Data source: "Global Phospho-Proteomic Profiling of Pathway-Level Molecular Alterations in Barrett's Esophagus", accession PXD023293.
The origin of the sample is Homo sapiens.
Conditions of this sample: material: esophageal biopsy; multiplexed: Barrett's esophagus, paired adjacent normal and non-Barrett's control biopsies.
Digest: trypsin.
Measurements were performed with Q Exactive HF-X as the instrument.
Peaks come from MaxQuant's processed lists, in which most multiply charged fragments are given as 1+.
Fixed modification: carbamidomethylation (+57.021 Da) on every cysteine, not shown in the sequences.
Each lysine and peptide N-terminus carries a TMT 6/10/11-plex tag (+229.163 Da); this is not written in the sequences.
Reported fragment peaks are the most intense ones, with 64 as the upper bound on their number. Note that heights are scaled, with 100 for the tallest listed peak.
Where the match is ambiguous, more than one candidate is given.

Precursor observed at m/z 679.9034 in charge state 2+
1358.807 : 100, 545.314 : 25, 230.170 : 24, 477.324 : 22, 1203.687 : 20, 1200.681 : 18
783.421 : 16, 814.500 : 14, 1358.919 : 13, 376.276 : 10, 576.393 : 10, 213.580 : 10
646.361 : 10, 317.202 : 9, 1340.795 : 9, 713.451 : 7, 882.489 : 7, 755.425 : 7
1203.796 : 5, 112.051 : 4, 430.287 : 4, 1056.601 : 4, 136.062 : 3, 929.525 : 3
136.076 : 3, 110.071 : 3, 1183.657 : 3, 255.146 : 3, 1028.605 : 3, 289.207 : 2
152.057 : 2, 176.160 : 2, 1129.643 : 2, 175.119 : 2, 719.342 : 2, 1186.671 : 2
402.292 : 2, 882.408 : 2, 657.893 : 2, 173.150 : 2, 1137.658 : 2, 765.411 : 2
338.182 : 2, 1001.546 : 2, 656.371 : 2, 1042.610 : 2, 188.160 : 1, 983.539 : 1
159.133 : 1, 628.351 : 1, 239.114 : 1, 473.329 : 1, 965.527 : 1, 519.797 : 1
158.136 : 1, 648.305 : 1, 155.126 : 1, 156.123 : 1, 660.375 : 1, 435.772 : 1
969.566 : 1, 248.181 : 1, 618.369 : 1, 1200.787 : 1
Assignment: SLDTHVTK
Match confidence: very high, 99%
Theoretical neutral mass: 1357.7971 Da
Precursor mass error: -3.6 ppm
Intensity explained: 67%
Cleavages seen: 7 of 7
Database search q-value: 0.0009
Source protein: Tubulin--tyrosine ligase-like protein 12 (TTLL12, Q14166)
Residues: 426-433
Annotation: 376.276 (y1), 477.324 (y2), 576.393 (y3), 713.451 (y4), 814.500 (y5), 929.525 (y6), 1042.610 (y7), 317.202 (b1), 430.287 (b2), 545.314 (b3), 646.361 (b4), 783.421 (b5), 882.489 (b6), 983.539 (b7), 628.351 (b4-H2O), 765.411 (b5-H2O), 965.527 (b7-H2O), 289.207 (a1), 402.292 (a2), 618.369 (a4), 755.425 (a5), 1358.807 (prec), 338.182 (int. THV), 110.071 (immonium H), 230.170 (tag ion)